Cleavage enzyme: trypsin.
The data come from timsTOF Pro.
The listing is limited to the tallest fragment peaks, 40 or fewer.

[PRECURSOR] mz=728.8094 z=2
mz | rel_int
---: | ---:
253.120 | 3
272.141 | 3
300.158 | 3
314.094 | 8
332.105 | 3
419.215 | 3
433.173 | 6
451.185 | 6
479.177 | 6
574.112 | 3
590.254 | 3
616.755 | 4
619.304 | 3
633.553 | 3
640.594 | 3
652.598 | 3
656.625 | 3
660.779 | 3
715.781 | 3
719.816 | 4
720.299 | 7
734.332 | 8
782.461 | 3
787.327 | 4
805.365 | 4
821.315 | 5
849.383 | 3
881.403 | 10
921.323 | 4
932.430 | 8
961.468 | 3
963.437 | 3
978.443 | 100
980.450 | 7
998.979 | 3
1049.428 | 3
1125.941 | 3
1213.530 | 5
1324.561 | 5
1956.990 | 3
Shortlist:
  EDSFPFDQTNEK [0.90]
Molecular formula: C63H89N15O25; Calculated monoisotopic mass: 1455.6154 Da; Matched intensity: 59%; Bond coverage: 5 of 11; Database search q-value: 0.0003; Neutral mass: 1455.604 Da; Stretches of unproven order: E1-S3, Q8-K12
What each peak is: 978.44 y8 | 881.40 y7 | 734.33 y6 | 314.09 b3-H2O | 720.30 precursor-NH3 2+ | 451.19 a4 | 479.18 b4 | 719.82 precursor-H2O 2+ | 332.11 b3 | 619.30 y5 | 1049.43 b9-H2O